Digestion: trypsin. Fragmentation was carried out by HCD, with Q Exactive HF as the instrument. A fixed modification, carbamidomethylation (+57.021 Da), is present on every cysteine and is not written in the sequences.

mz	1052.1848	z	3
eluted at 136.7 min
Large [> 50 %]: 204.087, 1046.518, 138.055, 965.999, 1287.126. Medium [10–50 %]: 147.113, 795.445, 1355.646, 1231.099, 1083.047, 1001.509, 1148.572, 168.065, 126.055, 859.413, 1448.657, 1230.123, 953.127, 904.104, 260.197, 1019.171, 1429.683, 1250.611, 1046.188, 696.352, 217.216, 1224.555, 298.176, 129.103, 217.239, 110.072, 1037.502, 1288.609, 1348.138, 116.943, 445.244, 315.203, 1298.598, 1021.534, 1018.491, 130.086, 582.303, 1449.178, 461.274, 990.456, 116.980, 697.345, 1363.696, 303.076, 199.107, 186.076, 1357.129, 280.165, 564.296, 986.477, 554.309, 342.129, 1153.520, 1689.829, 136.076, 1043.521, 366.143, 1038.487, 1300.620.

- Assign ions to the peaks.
  110.072 (H immonium); 129.103 (y1-H2O); 130.086 (y1-NH3); 136.076 (Y immonium); 147.113 (y1); 199.107 (b2); 260.197 (y2); 280.165 (b3-H2O); 298.176 (b3); 342.129 (internal PED); 445.244 (b4); 461.274 (y4); 554.309 (a5); 564.296 (b5-H2O); 582.303 (b5); 696.352 (b6); 795.445 (y14 2+); 859.413 (b7); 953.127 (y24 3+); 965.999 (y17 2+); 990.456 (b8); 1001.509 (y18 2+); 1021.534 (y9); 1046.188 (precursor-H2O 3+); 1046.518 (precursor-NH3 3+); 1083.047 (y19 2+); 1148.572 (y20 2+); 1153.520 (b9); 1224.555 (b10); 1230.123 (y21 2+); 1287.126 (y22 2+); 1355.646 (y23 2+)

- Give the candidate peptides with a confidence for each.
  TPVFHNYMYAPEDAEVLRPYSNVSNLK - very strong, 99%